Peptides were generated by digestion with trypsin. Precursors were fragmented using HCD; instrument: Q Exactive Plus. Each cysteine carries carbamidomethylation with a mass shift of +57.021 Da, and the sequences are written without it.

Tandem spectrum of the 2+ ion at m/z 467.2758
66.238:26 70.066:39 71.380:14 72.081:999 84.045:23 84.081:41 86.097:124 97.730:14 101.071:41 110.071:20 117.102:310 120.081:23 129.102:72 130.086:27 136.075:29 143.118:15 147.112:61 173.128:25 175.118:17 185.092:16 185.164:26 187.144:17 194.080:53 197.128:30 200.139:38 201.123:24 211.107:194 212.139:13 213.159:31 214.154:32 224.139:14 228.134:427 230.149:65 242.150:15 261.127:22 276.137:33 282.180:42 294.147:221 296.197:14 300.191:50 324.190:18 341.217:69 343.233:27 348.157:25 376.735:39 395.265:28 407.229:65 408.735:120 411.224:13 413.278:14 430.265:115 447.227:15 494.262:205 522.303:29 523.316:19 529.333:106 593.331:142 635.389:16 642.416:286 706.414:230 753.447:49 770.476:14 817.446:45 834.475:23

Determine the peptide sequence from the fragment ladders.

Precursor (2+) at m/z 467.2758: neutral mass 932.537 Da.

y series, C-terminal end first, starting from the mass of water plus a proton (19.018):
y1 147.112: +128.094 = K
y2 294.147: +147.035 = M(+15.99)
y3 407.229: +113.082 = L/I
y4 494.262: +87.033 = S
y5 593.331: +99.069 = V
y6 706.414: +113.083 = L/I
y7 834.475: +128.061 = Q
From the last y ion up to MH+: 99.07 = V

b ions in order from the N-terminus, measured from a proton (1.007):
b2 228.134: +227.127 = tentatively A + R, or L/I + N, or Q + V, order unknown
b3 341.217: +113.083 = L/I

Peptide match VQLVSIM[Oxidation]K; calc. mass 932.536 Da. The steps do not tell L from I, so the letters chosen there are not shown by the ladders.

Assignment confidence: 99%
Assigned peaks:
mz,ion
72.081,imm. V
84.045,imm. Q-NH3
84.081,imm. K-NH3
86.097,imm. L/I
101.071,imm. Q
129.102,y1-H2O+
130.086,y1-NH3+
147.112,y1+
173.128,int(SI-CO)
185.164,int(LV-CO)
200.139,a2+
201.123,int(SI)
211.107,b2-NH3+
213.159,int(LV)
214.154,int(QL-CO)
228.134,b2+
230.149,y2-CH4SO+
242.150,int(QL)
261.127,int(IM[Oxidation])
276.137,y2-H2O+
282.180,int(LVS-H2O)
294.147,y2+
300.191,int(LVS)
324.190,b3-NH3+
341.217,b3+
343.233,y3-CH4SO+
348.157,int(SIM[Oxidation])
407.229,y3+
408.735,y7-H2O++
413.278,int(LVSI)
430.265,y4-CH4SO+
447.227,int(VSIM[Oxidation])
494.262,y4+
529.333,y5-CH4SO+
593.331,y5+
642.416,y6-CH4SO+
706.414,y6+
770.476,y7-CH4SO+
817.446,y7-NH3+
834.475,y7+